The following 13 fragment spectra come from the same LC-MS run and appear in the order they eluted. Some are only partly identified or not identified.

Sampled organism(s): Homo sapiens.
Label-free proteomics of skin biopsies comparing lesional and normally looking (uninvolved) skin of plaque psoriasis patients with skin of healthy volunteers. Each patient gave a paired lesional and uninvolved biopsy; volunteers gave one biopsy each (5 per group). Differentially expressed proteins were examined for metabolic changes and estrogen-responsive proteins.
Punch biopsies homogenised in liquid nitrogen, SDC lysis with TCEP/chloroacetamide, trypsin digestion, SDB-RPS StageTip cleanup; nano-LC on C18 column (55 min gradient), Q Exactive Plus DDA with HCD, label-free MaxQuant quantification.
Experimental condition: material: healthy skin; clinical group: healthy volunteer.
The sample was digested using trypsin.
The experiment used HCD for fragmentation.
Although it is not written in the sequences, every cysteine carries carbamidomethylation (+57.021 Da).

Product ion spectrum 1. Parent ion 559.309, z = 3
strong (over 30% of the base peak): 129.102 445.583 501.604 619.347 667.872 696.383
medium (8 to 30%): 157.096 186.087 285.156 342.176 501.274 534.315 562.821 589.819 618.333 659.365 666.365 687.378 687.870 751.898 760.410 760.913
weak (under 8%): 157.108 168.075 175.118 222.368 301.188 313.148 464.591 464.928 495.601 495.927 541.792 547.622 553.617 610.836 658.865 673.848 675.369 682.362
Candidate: GVQGPP(ox)GPAGKP(ox)GRRGR
Reliability: moderate, 70%
Peak assignments:
- y14++, 696.383
- y13++, 667.872
- a2+, 129.102
- y12++, 619.347
- y14-NH3++, 687.870
- y15++ M+1, 760.913
- y15++, 760.410
- b2+, 157.096
- y15-NH3++, 751.898
- y11++, 562.821
- y13-NH3++, 659.365
- b3+, 285.156
- b4+, 342.176
- int(QG), 186.087
- y10++, 534.315
- y12-NH3++, 610.836
- y1+, 175.118
- y5++, 301.188
- y14+++ M+1, 464.928
- y1-H2O+, 157.108
- y14+++, 464.591

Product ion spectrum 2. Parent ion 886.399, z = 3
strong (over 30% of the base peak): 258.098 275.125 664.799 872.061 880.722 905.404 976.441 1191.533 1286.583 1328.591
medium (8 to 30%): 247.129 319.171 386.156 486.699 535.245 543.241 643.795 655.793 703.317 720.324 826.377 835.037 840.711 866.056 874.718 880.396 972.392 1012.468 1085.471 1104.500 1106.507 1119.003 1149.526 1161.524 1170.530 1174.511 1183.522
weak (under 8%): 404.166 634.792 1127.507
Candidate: HHEASSHADISR(cit)HSQAGQGQSEGSR
Reliability: high, 90%
Protein match: Filaggrin (FLG, P20930)
Peak assignments:
- y13++, 664.799
- b2+, 275.125
- y13+, 1328.591
- precursor-NH3+++, 880.722
- y12+, 1191.533
- y9+, 905.404
- y10+, 976.441
- y23-NH3++, 1183.522
- y11+, 1104.500
- y24+++, 840.711
- b3-H2O+, 386.156
- y13-H2O++, 655.793
- b9+, 972.392
- y7+, 720.324
- b9++, 486.699
- y3+, 319.171
- b10+, 1085.471
- precursor-H2O+++, 880.396
- b10++, 543.241
- y12-NH3+, 1174.511
- y22-NH3++, 1119.003
- y5+, 535.245
- a2+, 247.129
- b3+, 404.166
- y22++, 1127.507

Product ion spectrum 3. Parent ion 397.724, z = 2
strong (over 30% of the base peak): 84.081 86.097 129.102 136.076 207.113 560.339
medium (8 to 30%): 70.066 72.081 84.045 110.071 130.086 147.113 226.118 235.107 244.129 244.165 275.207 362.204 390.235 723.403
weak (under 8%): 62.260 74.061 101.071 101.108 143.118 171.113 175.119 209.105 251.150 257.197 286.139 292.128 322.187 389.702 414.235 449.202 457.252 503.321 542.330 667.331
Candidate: AYGLDKK
Reliability: very high, 99%
Peak assignments:
- immonium Y, 136.076
- a2+, 207.113
- immonium K-NH3, 84.081
- y1-H2O+, 129.102
- y5+, 560.339
- immonium L/I, 86.097
- y2+, 275.207
- y1+, 147.113
- int(DK), 244.129
- b2+, 235.107
- y1-NH3+, 130.086
- y6++, 362.204
- y3+, 390.235
- y6+, 723.403
- b3+, 292.128
- y5-H2O+, 542.330
- int(YGLD), 449.202
- y2-H2O+, 257.197
- int(GLD), 286.139
- int(GL), 171.113
- int(GLDK), 414.235
- immonium K, 101.108
- y4+, 503.321
- int(GL-CO), 143.118

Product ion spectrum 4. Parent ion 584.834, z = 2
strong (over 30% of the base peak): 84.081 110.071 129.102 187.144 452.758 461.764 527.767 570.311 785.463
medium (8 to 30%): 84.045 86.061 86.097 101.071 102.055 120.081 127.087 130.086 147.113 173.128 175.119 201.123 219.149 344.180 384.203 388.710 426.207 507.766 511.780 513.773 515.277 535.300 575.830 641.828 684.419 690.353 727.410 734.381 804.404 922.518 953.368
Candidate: VFHTNRGPIK
Reliability: very high, 99%
Protein match: GTP-binding nuclear protein Ran (RAN, P62826)
Peak assignments:
- y8++, 461.764
- immonium H, 110.071
- y1-H2O+, 129.102
- immonium K-NH3, 84.081
- y7+, 785.463
- y8-H2O++, 452.758
- y1+, 147.113
- y9++, 535.300
- y8+, 922.518
- immonium L/I, 86.097
- a2+, 219.149
- b3+, 384.203
- y1-NH3+, 130.086
- precursor-H2O++, 575.830
- immonium F, 120.081
- b9++, 511.780
- y6+, 684.419

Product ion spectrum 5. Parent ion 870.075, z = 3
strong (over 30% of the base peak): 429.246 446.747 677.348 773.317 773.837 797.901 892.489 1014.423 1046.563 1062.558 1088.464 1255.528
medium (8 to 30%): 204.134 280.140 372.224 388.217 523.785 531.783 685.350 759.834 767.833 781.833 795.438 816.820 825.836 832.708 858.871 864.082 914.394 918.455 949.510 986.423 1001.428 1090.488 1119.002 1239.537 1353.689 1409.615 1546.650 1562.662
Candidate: GDRGENGSP(ox)GAP(ox)GAPGHP(ox)GPP(ox)GPVGPAGK
Reliability: very low, 25%
Could also be: GDRGENGSP(ox)GAP(ox)GAP(ox)GHPGPP(ox)GPVGPAGK [very low, 10%]
The fragments leave the site open.
Peak assignments for the first candidate:
- y12+, 1062.558
- b11+, 1014.423
- b14+, 1255.528
- b17++, 773.837
- y18++, 797.901
- y10+, 892.489
- y15++, 677.348
- y5+, 429.246
- y10++, 446.747
- b8+, 773.317
- y11+, 949.510
- b24++, 1090.488
- b17+, 1546.650
- y12++, 531.783
- b25++, 1119.002
- b19++, 858.871
- y15+, 1353.689
- y2+, 204.134
- y4+, 372.224
- b16+, 1409.615
- y9+, 795.438
- a11+, 986.423
- y21++, 918.455

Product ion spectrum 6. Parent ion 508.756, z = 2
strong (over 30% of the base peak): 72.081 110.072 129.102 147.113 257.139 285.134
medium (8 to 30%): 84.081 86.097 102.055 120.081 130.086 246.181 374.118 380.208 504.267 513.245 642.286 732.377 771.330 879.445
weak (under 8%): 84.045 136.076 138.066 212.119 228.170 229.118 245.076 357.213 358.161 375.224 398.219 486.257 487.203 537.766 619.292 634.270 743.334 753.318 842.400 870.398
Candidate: HFLDEEVK
Reliability: very high, 99%
Protein match: Ferritin light chain (FTL, P02792)
Peak assignments:
- immonium H, 110.072
- b2+, 285.134
- y1+, 147.113
- y1-H2O+, 129.102
- immonium V, 72.081
- a2+, 257.139
- b6+, 771.330
- y2+, 246.181
- y7+, 879.445
- y1-NH3+, 130.086
- immonium K-NH3, 84.081
- y6+, 732.377
- immonium L/I, 86.097
- b5+, 642.286
- b4+, 513.245
- immonium E, 102.055
- b3-H2O+, 380.208
- y4+, 504.267
- immonium F, 120.081
- int(DEE), 374.118
- int(LDEE), 487.203
- y5+, 619.292
- a6+, 743.334
- immonium E-H2O, 84.045
- b3+, 398.219
- y3-H2O+, 357.213
- int(LD), 229.118
- int(DE), 245.076
- b6-H2O+, 753.318
- b7+, 870.398
- y2-H2O+, 228.170
- y3+, 375.224
- y4-H2O+, 486.257
- a7+, 842.400
- int(LDE), 358.161

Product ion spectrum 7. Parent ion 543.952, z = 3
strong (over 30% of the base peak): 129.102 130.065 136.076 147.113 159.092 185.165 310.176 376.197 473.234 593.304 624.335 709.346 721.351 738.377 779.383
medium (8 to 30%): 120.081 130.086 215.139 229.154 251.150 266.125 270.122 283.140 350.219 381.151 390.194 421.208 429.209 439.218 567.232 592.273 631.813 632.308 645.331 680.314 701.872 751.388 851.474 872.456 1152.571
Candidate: VLHQDWLNGKEYK
Reliability: very high, 99%
Peak assignments:
- y6+, 738.377
- y1-H2O+, 129.102
- y2+, 310.176
- b6+, 779.383
- y5+, 624.335
- a2+, 185.165
- immonium W, 159.092
- b5+, 593.304
- y11++, 709.346
- y11+++, 473.234
- y1+, 147.113
- immonium Y, 136.076
- y6-NH3+, 721.351
- b3+, 350.219
- y1-NH3+, 130.086
- int(HQDW), 567.232
- int(HQD), 381.151
- int(HQ), 266.125
- int(NGKE), 429.209
- y3-H2O+, 421.208
- a6+, 751.388
- y3+, 439.218
- y10-NH3++, 632.308
- int(LH), 251.150
- b6++, 390.194
- y9+, 1152.571
- y10-H2O++, 631.813

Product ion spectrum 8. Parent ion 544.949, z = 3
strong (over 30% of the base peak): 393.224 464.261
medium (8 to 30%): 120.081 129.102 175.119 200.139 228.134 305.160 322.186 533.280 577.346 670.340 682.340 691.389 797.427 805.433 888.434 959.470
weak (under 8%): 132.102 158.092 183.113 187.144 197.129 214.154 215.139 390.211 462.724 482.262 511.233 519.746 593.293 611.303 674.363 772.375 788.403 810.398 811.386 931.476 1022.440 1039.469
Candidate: QLKEEAENNLAAFR
Reliability: very high, 99%
Protein match: Desmin (DES, P17661)
Peak assignments:
- y4+, 464.261
- y3+, 393.224
- y5+, 577.346
- y1+, 175.119
- int(NL-CO), 200.139
- y6+, 691.389
- immonium F, 120.081
- y2-NH3+, 305.160
- y2+, 322.186
- int(NL), 228.134
- b6-NH3+, 682.340
- y7+, 805.433
- y7-NH3+, 788.403
- b9-NH3+, 1039.469
- b5-NH3+, 611.303
- b9-H2O++, 519.746
- b8-H2O++, 462.724
- a2+, 214.154
- b7-NH3+, 811.386
- b7-H2O+, 810.398
- b4-NH3+, 482.262
- y6-NH3+, 674.363
- y1-NH3+, 158.092

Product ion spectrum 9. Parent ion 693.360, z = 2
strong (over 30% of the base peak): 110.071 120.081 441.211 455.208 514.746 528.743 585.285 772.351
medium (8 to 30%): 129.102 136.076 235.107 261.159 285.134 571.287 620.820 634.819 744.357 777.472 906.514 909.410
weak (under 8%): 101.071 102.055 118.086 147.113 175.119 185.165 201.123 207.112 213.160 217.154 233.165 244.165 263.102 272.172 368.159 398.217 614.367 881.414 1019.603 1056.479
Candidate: YREWHHFLVV
Reliability: very high, 98%
Protein match: Phosphatidylethanolamine-binding protein 1 (PEBP1, P30086)
Peak assignments:
- b7++, 528.743
- b6++, 455.208
- b8++, 585.285
- b5+, 772.351
- immonium H, 110.071
- immonium F, 120.081
- b6+, 909.410
- immonium Y, 136.076
- b9++, 634.819
- int(FL), 261.159
- int(HF), 285.134
- a5+, 744.357
- y2+, 217.154
- int(FL-CO), 233.165
- immonium E, 102.055
- int(LV-CO), 185.165
- y1+, 118.086
- a6+, 881.414
- b7+, 1056.479
- y5+, 614.367
- int(HFL), 398.217
- int(LV), 213.160

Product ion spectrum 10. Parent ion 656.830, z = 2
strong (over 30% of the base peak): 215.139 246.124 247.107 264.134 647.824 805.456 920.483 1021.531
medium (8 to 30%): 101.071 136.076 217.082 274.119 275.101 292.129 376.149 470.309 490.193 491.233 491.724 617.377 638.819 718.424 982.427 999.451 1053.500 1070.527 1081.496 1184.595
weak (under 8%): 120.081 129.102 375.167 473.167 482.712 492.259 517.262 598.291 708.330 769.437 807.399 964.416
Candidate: QYTDSTFRVPV
Reliability: very high, 99%
Protein match: Ceruloplasmin (CP, P00450)
Peak assignments:
- y2+, 215.139
- y9+, 1021.531
- y7+, 805.456
- precursor-H2O++, 647.824
- a2+, 264.134
- y8+, 920.483
- b8-NH3+, 982.427
- y6+, 718.424
- y5+, 617.377
- b2-H2O+, 274.119
- immonium Y, 136.076
- b4-H2O+, 490.193
- b3-NH3+, 376.149
- b2-NH3+, 275.101
- b2+, 292.129
- b9-NH3+, 1081.496
- y4+, 470.309
- a1+, 101.071
- y10+, 1184.595
- int(TD), 217.082
- b8+, 999.451
- b10++, 598.291
- immonium F, 120.081
- int(STFR), 492.259
- b3-H2O+, 375.167

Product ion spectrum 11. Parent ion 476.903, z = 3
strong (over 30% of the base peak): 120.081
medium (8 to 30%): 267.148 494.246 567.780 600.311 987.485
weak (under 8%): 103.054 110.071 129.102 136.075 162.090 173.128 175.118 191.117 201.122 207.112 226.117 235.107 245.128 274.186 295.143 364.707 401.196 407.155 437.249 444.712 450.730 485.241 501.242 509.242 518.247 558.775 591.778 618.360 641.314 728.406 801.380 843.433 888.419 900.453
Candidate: VFFFSGDKYYR
Reliability: moderate, 80%
Could also be: FFFSPQTERNR [very low, 10%]
More than one peptide fits the precursor and some of the fragments.
Peak assignments for the first candidate:
- immonium F, 120.081
- int(FF-CO), 267.148
- y8++, 518.247
- int(FF), 295.143
- int(FS-CO), 207.112
- y7++, 444.712
- int(FS), 235.107
- immonium Y, 136.075
- y9++, 591.778
- y7+, 888.419
- y3+, 501.242
- y8-H2O++, 509.242
- y1+, 175.118
- int(FSGD), 407.155
- y6++, 401.196
- y6+, 801.380

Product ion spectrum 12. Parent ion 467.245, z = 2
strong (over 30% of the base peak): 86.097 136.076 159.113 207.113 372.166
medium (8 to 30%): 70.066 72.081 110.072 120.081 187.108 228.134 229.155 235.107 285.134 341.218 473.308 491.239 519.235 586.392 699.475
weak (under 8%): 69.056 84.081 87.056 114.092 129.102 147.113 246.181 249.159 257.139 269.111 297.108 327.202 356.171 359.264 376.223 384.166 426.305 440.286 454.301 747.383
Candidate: not identified

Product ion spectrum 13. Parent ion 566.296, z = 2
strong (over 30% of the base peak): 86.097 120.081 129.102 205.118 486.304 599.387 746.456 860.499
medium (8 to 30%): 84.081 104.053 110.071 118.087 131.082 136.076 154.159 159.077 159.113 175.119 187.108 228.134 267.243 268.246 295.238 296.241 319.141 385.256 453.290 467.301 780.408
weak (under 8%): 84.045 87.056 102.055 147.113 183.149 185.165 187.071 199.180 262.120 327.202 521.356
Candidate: YKGIFNGFSV
Reliability: low, 60%
Peak assignments:
- immonium L/I, 86.097
- immonium F, 120.081
- y2+, 205.118
- y1+, 118.087
- immonium Y, 136.076
- immonium K-NH3, 84.081
- int(FNG), 319.141
- y2-H2O+, 187.108
- b7+, 780.408
- immonium N, 87.056